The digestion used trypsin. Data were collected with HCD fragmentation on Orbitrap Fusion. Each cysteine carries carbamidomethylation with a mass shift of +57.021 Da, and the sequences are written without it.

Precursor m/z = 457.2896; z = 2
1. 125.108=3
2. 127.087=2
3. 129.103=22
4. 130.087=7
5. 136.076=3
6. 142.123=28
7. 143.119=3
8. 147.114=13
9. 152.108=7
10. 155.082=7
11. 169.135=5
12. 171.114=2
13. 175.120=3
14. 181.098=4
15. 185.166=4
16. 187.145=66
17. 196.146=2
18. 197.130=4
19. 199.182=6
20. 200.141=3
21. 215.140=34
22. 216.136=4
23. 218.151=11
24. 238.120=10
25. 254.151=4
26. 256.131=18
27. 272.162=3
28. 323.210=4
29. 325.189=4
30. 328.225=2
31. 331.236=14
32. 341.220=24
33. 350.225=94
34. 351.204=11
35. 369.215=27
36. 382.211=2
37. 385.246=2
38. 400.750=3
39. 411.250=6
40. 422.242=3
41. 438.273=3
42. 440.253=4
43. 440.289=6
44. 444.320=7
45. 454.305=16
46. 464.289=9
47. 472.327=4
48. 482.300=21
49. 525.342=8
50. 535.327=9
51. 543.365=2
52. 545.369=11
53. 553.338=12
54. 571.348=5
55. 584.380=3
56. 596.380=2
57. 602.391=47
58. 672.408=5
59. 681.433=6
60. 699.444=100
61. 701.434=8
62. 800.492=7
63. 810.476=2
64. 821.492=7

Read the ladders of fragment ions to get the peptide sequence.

The 2+ precursor at m/z 457.2896 corresponds to a neutral mass of 912.565 Da.

Here is the y series, read from the C-terminus and starting from water plus a proton (19.018):
y1 147.114: +128.096 = K
y2 218.151: +71.037 = A
y3 331.236: +113.085 = L/I
y4 444.320: +113.084 = L/I
y5 545.369: +101.049 = T
y6 602.391: +57.022 = G
y7 699.444: +97.053 = P
y8 800.492: +101.048 = T
Spacing between the final y ion and MH+: 113.08 = L/I

b ladder, starting at 1.007 for a proton, read from the N-terminus:
b2 215.140: +214.133 = a gap that fits L/I + T (order open)
b4 369.215: +154.075 = a gap that fits G + P (order open)

The peptide matched here is ITPGTLLAK; its mass is calculated as 912.564 Da. These steps cannot tell L from I.

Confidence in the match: firm, 99%
Marked peaks: y(7) (699.44) | y(7)²⁺ (350.23) | a(2) (187.15) | y(6) (602.39) | b(2) (215.14) | b(4) (369.22) | y(7)-H2O²⁺ (341.22) | y(1)-H2O (129.10) | int. PGTLL (482.30) | int. TPG (256.13) | y(3) (331.24) | y(1) (147.11) | int. PGTLLA (553.34) | y(2) (218.15) | y(5) (545.37) | b(4)-H2O (351.20) | int. TPG-H2O (238.12) | int. PG (155.08) | y(4) (444.32) | y(8) (800.49) | y(1)-NH3 (130.09) | y(7)-H2O (681.43) | int. GTL-H2O (254.15) | b(2)-H2O (197.13) | y(6)-H2O (584.38) | y(8)²⁺ (400.75) | y(2)-H2O (200.14) | int. GTL (272.16) | int. GTLL (385.25) | int. TLL (328.23) | int. PG-CO (127.09)